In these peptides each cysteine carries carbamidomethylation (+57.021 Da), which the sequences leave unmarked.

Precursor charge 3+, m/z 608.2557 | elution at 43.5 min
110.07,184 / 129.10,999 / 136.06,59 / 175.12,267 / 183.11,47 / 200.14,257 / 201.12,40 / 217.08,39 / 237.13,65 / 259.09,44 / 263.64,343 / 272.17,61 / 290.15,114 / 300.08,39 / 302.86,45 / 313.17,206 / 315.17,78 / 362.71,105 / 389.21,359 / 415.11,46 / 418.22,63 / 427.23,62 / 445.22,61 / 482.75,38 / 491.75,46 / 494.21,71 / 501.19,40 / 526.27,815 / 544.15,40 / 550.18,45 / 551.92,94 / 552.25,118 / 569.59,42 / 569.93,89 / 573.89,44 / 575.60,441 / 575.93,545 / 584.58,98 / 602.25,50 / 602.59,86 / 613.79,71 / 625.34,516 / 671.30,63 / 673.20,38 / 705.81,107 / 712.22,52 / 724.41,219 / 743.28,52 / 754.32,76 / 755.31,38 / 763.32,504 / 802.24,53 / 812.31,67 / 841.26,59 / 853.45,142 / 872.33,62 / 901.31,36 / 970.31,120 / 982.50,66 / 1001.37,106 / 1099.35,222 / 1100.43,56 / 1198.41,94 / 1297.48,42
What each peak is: 110.07 H immonium; 175.12 y1; 183.11 b2-NH3; 200.14 b2; 237.13 int(VH); 259.09 int(EE); 263.64 y4++; 290.15 y2; 313.17 y5++; 315.17 b3; 362.71 y6++; 389.21 y3; 418.22 y7-H2O++; 427.23 y7++; 482.75 y8-H2O++; 491.75 y8++; 501.19 b9-H3PO4++; 526.27 y4; 550.18 b9++; 575.60 precursor-H3PO4+++; 575.93 precursor-H3PO4+++ iso1; 584.58 y14+++; 602.25 precursor-H2O+++; 602.59 precursor-NH3+++; 613.79 y10++; 625.34 y5; 671.30 y11++; 705.81 y12-H3PO4++; 712.22 b6; 724.41 y6; 743.28 b7-H3PO4; 763.32 y13-H3PO4++; 812.31 y13++; 841.26 b7; 853.45 y7; 872.33 b8-H3PO4; 970.31 b8; 982.50 y8; 1001.37 b9-H3PO4; 1099.35 b9; 1100.43 b10-H3PO4; 1198.41 b10; 1297.48 b11
Possible peptides:
  AKDS[Phospho]DDEEEVVHVDR (confidence 99%)
Modified residues: phosphorylation on S4
Formula: C70H112N21O34P
Cleavages seen: 14 of 14
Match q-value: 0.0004
From protein: Syntaxin-1B (STX1B, P61266)
Protein positions: 11-25
Protein's organism: Homo sapiens
Measured neutral mass: 1821.745 Da

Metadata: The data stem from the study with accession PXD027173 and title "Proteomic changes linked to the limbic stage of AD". Sample origin: Homo sapiens. Experimental condition: material: brain tissue, entorhinal cortex; clinical group: Alzheimer's disease (Braak stage III-IV); extract: Fe(III)-IMAC phosphopeptide enrichment. Digestion: trypsin. Mass spectrometer Q Exactive HF, fragmentation HCD.